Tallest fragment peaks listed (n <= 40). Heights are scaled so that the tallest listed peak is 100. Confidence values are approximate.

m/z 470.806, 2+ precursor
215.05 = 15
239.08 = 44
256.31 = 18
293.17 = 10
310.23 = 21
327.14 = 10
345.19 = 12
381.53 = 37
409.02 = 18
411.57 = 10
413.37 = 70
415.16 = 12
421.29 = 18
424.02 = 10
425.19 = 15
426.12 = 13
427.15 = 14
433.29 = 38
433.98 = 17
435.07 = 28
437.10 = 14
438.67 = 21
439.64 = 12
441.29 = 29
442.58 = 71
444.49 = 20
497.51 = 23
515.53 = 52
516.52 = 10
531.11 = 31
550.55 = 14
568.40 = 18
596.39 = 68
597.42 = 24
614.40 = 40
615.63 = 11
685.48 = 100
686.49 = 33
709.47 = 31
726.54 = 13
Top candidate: VRAVAVLRG
Chance of being right: 99%
Formula: C41H77N15O10
Intensity explained: 42%
Source protein: Superoxide dismutase [Cu-Zn] (sod1, P28758)
Location: 2-10
Taxon: Schizosaccharomyces pombe
Precursor neutral mass: 939.597 Da
Order not shown by the fragments: V1-R2, R8-G9
Peak assignments: 345.19 -> y3+, 444.49 -> y4+, 515.53 -> y5+, 614.40 -> y6+, 685.48 -> y7+, 256.31 -> b2+, 497.51 -> b5+, 596.39 -> b6+, 709.47 -> b7+, 310.23 -> b3-NH3+, 516.52 -> y5+ 13C, 597.42 -> b6+ 13C, 686.49 -> y7+ 13C

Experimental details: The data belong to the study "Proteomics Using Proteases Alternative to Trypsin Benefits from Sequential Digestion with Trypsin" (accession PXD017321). Sample organism: Schizosaccharomyces pombe OY26. The sample: strain: oy26; material: whole cell lysate; extract: in-gel digest with AspN. Proteolytic enzyme: Asp-N. Fragmentation by CID; spectra measured on LTQ Orbitrap Elite. Fragment m/z values are accurate only to about 0.5.